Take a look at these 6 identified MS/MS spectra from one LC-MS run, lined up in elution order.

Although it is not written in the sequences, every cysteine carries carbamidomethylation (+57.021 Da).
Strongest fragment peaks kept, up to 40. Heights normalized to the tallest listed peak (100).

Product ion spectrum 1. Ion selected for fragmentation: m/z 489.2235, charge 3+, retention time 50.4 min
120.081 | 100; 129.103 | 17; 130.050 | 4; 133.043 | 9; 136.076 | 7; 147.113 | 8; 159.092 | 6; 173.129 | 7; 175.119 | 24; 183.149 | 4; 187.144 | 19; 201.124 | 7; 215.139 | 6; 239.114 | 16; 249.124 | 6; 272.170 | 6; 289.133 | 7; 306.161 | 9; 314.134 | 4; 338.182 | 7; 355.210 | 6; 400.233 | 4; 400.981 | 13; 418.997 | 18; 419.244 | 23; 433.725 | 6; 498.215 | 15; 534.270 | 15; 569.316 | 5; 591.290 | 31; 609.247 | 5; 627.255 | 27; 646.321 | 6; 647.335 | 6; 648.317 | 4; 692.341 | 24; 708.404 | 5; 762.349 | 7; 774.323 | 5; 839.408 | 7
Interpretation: HTVCEFTGDIMR
P(correct): 99%
Runners-up: none close
Observed mass: 1464.649 Da
Annotation: {"120.081": "immonium F", "133.043": "immonium C(cam)", "173.129": "internal-TV-28", "175.119": "y1", "201.124": "internal-TV", "239.114": "b2", "249.124": "internal-FT", "289.133": "y2-17", "306.161": "y2", "314.134": "b5^2+", "338.182": "b3", "419.244": "y3", "498.215": "b4", "534.270": "y4", "591.290": "y5", "609.247": "b5-18", "627.255": "b5", "692.341": "y6", "774.323": "b6", "839.408": "y7"}

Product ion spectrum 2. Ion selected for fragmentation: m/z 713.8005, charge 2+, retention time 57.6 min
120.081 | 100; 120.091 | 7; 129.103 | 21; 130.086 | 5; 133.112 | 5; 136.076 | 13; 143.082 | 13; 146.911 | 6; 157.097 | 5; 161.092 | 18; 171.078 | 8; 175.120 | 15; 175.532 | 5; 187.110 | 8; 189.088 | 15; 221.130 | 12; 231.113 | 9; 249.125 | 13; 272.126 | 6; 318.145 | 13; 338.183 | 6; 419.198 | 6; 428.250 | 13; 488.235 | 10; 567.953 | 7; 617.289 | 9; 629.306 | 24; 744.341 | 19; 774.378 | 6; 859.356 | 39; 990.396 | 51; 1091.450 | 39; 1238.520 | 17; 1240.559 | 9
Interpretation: STFTMDDYQYR
P(correct): 99%
Runners-up: none close
Observed mass: 1425.586 Da
Annotation: {"120.081": "immonium F", "136.076": "immonium Y", "161.092": "a2", "171.078": "b2-18", "175.120": "y1", "189.088": "b2", "221.130": "internal-TF-28", "231.113": "internal-TF-18", "249.125": "internal-TF", "318.145": "b3-18", "338.183": "y2", "419.198": "b4-18", "629.306": "y4", "859.356": "y6", "990.396": "y7", "1091.450": "y8", "1238.520": "y9"}

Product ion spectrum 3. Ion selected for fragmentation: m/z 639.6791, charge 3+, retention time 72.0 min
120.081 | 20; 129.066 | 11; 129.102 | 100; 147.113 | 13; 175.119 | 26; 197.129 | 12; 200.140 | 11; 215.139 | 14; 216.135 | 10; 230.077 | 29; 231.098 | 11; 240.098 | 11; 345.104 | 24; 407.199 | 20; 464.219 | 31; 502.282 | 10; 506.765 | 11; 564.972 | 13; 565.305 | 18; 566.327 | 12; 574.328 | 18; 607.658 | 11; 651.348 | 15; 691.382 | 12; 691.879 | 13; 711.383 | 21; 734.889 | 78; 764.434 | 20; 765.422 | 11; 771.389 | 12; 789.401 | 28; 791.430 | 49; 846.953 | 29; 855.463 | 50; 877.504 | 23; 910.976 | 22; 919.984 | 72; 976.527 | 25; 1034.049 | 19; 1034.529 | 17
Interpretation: KFLDDGHNILLAQSFAK
P(correct): 90%
Runners-up: none close
Observed mass: 1916.015 Da
Annotation: {"120.081": "immonium F", "129.102": "y1-18", "147.113": "y1", "200.140": "y2-18", "407.199": "b7^2+", "464.219": "b8^2+", "651.348": "y6", "764.434": "y7", "877.504": "y8"}

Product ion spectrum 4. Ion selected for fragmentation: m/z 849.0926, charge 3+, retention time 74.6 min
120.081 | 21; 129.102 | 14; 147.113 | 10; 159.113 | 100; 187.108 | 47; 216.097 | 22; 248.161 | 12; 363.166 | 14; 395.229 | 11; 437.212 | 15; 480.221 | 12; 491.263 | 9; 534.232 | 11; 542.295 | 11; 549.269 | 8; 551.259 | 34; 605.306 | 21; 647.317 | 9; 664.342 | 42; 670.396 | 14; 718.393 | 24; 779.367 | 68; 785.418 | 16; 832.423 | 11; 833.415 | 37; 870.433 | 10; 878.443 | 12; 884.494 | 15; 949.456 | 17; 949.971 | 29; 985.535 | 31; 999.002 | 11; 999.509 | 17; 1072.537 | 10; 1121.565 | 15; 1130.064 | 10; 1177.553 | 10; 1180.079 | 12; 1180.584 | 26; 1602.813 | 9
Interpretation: SVTNFVSAHDTNSSLTVDKFFTK
P(correct): 99%
Runners-up: none close
Observed mass: 2544.256 Da
Annotation: {"120.081": "immonium F", "129.102": "y1-18", "147.113": "y1", "159.113": "a2", "187.108": "b2", "216.097": "internal-TN", "248.161": "y2", "363.166": "internal-TNF", "395.229": "y3", "542.295": "y4", "549.269": "b5", "670.396": "y5", "785.418": "y6", "870.433": "y15^2+", "884.494": "y7", "985.535": "y8", "999.002": "y18^2+", "999.509": "y18^2+ iso1", "1072.537": "y19^2+", "1180.079": "y21^2+", "1180.584": "y21^2+ iso1", "1602.813": "y14"}

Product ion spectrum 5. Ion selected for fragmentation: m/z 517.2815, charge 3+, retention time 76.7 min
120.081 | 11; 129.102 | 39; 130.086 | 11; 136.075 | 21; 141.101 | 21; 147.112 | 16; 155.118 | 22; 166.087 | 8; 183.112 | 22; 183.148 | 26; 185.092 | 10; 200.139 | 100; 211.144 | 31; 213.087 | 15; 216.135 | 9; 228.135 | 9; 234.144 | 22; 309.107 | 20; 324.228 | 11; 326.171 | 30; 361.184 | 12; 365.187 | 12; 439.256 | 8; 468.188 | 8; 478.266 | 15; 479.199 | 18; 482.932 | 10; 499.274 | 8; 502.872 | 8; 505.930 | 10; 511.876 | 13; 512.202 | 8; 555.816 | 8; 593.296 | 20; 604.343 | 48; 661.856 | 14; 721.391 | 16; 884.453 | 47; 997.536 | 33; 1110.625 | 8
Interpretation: NIDPLIYKDIMSK
P(correct): 99%
Runners-up: none close
Observed mass: 1548.823 Da
Annotation: {"129.102": "y1-18", "130.086": "y1-17", "136.075": "immonium Y", "147.112": "y1", "183.148": "internal-PL-28", "185.092": "internal-DP-28", "200.139": "a2", "211.144": "internal-PL", "213.087": "internal-DP", "216.135": "y2-18", "228.135": "b2", "234.144": "y2", "324.228": "internal-PLI", "326.171": "internal-IDP", "365.187": "y3", "439.256": "internal-IDPL", "478.266": "y4", "499.274": "y8^2+", "555.816": "y9^2+", "593.296": "y5", "604.343": "y10^2+", "661.856": "y11^2+", "721.391": "y6", "884.453": "y7", "997.536": "y8", "1110.625": "y9"}

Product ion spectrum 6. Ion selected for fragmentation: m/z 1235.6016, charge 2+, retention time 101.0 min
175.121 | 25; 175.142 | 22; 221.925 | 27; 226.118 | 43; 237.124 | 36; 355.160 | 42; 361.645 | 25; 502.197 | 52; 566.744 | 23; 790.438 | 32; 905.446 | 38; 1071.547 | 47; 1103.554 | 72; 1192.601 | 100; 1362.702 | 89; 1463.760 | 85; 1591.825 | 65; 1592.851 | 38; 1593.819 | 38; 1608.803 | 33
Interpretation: TYPQEM[+15.9949]IQTGISSIDVMNSIAR
P(correct): 90%
Runners-up: none close
Observed mass: 2469.189 Da
Annotation: {"175.121": "y1", "226.118": "internal-PQ", "237.124": "a2", "502.197": "internal-PQEM[+15.9949]", "790.438": "y7", "905.446": "y8", "1071.547": "y20-64^2+", "1103.554": "y20^2+", "1192.601": "y11", "1362.702": "y13", "1463.760": "y14", "1591.825": "y15"}

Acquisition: The peptides come from proteins digested with trypsin. MS used: Q Exactive HF.